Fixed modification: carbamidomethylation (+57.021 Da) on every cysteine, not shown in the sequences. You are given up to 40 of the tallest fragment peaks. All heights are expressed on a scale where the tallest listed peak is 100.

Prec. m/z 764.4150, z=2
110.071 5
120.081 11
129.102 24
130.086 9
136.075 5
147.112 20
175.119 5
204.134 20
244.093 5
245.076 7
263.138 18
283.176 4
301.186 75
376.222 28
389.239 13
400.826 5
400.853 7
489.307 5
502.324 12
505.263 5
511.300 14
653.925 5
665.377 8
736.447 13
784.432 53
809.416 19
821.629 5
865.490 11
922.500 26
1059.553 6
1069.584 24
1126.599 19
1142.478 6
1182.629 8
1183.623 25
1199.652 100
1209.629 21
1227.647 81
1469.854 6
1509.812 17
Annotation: 147.112 = y1 | 204.134 = y2 | 301.186 = y3 | 511.300 = b5 | 665.377 = b7 | 865.490 = b9 | 922.500 = b10 | 1069.584 = b11 | 1126.599 = b12 | 1227.647 = b13 | 129.102 = y1-H2O | 130.086 = y1-NH3 | 283.176 = y3-H2O | 1199.652 = y13-H2O | 1209.629 = b13-H2O | 120.081 = imm. F
Proposed peptide: RGPVTPGVTGFGTPGK
Reliability: very high, 99%
Modifications: none
Formula: C68H110N20O20
Matched intensity: 62%
Bonds covered: 9 of 15
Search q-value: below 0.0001
Species: Schistosoma mansoni
Measured neutral mass: 1526.815 Da

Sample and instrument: Sample source (organism): Schistosoma mansoni. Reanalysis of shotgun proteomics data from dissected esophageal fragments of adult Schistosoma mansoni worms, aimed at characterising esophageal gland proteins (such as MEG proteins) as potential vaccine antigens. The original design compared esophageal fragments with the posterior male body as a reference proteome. Sample conditions: material: esophageal fragment of adult worm; time: adult, 45 days after mouse infection. Proteins were cut into peptides with trypsin. Data acquired on Q Exactive HF.